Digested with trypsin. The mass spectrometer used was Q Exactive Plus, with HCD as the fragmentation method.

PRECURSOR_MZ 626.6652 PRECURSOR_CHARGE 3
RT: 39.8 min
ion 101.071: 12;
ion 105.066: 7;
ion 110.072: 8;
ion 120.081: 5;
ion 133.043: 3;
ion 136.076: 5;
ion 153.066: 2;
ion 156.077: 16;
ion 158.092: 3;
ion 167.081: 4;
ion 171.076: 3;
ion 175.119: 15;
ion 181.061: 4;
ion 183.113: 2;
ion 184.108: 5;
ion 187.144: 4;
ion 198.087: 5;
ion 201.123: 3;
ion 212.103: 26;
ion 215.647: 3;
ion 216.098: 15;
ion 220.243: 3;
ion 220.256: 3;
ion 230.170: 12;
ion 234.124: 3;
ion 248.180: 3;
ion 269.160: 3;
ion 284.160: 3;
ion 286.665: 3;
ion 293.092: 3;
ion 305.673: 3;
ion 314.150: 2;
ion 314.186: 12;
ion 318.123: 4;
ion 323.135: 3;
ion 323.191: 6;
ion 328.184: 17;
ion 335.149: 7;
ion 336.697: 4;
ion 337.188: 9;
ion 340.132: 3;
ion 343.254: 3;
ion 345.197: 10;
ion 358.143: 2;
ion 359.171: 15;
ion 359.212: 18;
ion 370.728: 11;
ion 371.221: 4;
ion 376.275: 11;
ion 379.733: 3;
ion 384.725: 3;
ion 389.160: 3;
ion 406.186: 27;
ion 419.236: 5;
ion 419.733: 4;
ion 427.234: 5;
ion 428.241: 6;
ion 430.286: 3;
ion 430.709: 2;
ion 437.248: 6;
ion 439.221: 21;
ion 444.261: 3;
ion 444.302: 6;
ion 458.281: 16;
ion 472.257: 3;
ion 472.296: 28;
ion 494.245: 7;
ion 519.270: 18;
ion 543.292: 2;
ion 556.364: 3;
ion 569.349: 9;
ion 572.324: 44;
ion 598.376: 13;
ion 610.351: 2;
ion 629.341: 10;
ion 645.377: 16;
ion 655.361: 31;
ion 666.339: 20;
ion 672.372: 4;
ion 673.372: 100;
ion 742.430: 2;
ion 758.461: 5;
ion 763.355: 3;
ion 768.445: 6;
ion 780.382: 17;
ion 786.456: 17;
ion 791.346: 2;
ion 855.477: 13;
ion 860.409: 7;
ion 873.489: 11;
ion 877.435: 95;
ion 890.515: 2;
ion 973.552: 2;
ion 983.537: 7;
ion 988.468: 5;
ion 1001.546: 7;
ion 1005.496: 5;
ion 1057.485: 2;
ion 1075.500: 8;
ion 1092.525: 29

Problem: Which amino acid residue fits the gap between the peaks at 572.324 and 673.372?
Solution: With a residue mass of 101.048, threonine (T) matches the gap of 101.048.

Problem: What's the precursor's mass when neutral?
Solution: Evaluating 3 × (m/z − 1.00728) gives 1876.974 Da.

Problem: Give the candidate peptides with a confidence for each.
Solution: [TMT6plex]-DINTISQPNFLAC[Carbamidomethyl]R
How sure: high

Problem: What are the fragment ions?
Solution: 175.119 = y1+, 335.149 = y2+, 406.186 = y3+, 519.270 = y4+, 666.339 = y5+, 780.382 = y6+, 877.435 = y7+, 439.221 = y7++, 1005.496 = y8+, 1092.525 = y9+, 345.197 = b1+, 458.281 = b2+, 572.324 = b3+, 673.372 = b4+, 786.456 = b5+, 873.489 = b6+, 1001.546 = b7+, 158.092 = y1-NH3+, 318.123 = y2-NH3+, 389.160 = y3-NH3+, 763.355 = y6-NH3+, 860.409 = y7-NH3+, 430.709 = y7-NH3++, 988.468 = y8-NH3+, 1075.500 = y9-NH3+, 655.361 = b4-H2O+, 768.445 = b5-H2O+, 855.477 = b6-H2O+, 983.537 = b7-H2O+, 430.286 = a2+, 645.377 = a4+, 758.461 = a5+, 973.552 = a7+, 183.113 = int IS-H2O, 184.108 = int PN-CO, 198.087 = int NT-H2O, 201.123 = int IS, 212.103 = int PN, 216.098 = int NT, 359.171 = int PNF, 472.257 = int PNFL, 543.292 = int PNFLA, 101.071 = Q immonium, 120.081 = F immonium, 133.043 = C(cam) immonium, 230.170 = tag ion

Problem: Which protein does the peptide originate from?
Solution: C4-dicarboxylate ABC transporter substrate-binding protein (DQK91_12090, A0A6P1ZIV7), residues 256 to 269.

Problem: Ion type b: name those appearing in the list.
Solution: b1, b2, b3, b4, b5, b6 and b7.

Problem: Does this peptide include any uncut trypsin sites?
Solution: No missed sites.